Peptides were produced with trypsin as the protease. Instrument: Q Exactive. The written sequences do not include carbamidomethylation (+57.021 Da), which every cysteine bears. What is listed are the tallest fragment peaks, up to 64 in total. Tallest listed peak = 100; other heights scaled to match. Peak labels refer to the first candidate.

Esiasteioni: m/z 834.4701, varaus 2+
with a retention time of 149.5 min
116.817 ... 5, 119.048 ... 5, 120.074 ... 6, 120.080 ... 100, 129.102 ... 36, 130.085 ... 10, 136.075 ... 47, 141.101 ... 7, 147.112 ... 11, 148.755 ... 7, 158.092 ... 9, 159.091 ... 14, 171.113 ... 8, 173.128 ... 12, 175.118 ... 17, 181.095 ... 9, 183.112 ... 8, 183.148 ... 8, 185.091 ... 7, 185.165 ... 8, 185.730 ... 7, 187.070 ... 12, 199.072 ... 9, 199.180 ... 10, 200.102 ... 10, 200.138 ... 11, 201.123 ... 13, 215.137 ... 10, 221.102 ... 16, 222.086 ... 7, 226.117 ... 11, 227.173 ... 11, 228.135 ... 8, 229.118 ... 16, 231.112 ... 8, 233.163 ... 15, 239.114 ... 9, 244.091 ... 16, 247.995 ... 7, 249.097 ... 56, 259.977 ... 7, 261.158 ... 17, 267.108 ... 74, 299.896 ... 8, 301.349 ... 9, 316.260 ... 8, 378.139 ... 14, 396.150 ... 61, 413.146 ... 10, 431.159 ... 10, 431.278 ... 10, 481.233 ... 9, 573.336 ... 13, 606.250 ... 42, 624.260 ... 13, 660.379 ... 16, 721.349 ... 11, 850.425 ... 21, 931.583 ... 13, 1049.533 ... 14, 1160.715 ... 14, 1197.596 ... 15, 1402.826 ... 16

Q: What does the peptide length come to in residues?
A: 14 residues long.

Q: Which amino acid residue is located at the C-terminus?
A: K (lysine).

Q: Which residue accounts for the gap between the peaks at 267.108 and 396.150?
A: The gap comes to 129.042. The residue that fits is glutamate (E), residue mass 129.043.

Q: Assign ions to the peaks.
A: 147.112 y1 +K; 931.583 y8; 267.108 b2 +EH; 396.150 b3 +E; 624.260 b5 +LD; 850.425 b7 +LL; 1049.533 b9 +AQ; 129.102 y1-H2O; 130.085 y1-NH3; 249.097 b2-H2O; 378.139 b3-H2O; 606.250 b5-H2O; 239.114 a2; 199.180 LL-CO internal; 200.102 AQ internal; 201.123 LD-CO internal; 227.173 LL internal; 229.118 LD internal; 233.163 FL-CO internal; 261.158 FL internal; 120.080 immonium F

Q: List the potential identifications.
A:
#1 EHELDLLAQFLLVK | 99%